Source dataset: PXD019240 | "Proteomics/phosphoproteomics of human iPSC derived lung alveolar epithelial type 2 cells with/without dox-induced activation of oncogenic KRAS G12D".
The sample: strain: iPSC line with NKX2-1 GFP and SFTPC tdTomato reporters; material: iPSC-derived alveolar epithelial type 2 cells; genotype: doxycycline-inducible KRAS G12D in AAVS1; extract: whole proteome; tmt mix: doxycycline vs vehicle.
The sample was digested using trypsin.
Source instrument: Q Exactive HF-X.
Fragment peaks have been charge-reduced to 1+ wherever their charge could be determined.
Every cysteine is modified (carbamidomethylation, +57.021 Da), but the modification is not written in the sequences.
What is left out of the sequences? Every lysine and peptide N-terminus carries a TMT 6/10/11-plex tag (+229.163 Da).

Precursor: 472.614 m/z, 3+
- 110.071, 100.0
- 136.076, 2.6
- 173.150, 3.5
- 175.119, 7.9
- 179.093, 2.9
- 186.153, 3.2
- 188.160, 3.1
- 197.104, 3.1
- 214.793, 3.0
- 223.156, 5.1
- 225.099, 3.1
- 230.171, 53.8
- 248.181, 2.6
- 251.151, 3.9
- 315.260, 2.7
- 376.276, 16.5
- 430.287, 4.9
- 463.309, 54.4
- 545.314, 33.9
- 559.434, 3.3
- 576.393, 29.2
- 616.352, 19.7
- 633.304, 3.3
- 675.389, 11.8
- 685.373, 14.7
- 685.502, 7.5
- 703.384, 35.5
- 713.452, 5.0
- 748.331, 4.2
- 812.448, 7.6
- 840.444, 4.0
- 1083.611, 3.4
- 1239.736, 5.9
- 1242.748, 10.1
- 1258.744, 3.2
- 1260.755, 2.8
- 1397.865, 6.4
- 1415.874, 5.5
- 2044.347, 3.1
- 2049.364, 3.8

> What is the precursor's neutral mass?
From (m/z − 1.00728) × 3 we get 1414.820 Da.

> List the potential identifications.
LSDASHLSK
Match confidence: near certain, 99%

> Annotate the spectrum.
imm(H)	110.071
internal SH-28	197.104
y2-18^2	223.156
internal SH	225.099
tag ion	230.171
internal HL	251.151
a1	315.260
y1	376.276
b2	430.287
y2	463.309
b3	545.314
y3	576.393
b4	616.352
a5	675.389
b5-18	685.373
b5	703.384
y4	713.452
a6	812.448
b6	840.444

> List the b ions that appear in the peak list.
b2, b3, b4, b5 and b6.

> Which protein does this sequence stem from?
Zinc finger protein 609 (ZNF609, O15014), residues 1101 to 1109.